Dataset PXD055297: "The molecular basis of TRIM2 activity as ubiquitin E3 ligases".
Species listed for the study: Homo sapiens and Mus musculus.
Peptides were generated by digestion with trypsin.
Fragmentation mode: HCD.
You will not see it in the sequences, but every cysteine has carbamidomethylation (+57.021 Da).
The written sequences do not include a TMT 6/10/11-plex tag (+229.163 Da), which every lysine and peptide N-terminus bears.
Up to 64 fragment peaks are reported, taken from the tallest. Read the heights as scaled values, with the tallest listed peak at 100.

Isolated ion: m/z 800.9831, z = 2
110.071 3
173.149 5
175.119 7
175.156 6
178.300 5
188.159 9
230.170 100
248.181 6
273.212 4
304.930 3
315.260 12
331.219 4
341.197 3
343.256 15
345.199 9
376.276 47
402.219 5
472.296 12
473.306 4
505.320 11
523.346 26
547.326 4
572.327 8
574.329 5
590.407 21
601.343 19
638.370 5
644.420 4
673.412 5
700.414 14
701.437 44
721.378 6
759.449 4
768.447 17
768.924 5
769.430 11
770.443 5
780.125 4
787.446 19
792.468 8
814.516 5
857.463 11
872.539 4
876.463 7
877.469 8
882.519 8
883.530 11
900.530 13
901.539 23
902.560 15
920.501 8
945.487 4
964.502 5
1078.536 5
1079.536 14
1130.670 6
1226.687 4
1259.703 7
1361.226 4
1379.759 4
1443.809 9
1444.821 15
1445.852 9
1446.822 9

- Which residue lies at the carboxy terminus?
  The residue is lysine (K).

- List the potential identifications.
  IEEVSLPVEK, probability 99%

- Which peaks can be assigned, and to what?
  [(230.170, "tag ion"), (315.260, "a1"), (343.256, "b1"), (376.276, "y1"), (472.296, "b2"), (505.320, "y2"), (601.343, "b3"), (700.414, "b4"), (701.437, "y4"), (759.449, "a5"), (769.430, "b5-H2O"), (787.446, "b5"), (792.468, "precursor-NH3 2+"), (814.516, "y5"), (882.519, "b6-H2O"), (883.530, "y6-H2O"), (900.530, "b6"), (901.539, "y6")]

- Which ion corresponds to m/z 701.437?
  m/z: 701.437 | Ion: y4 | Description: the last 4 residues (PVEK), charge 1+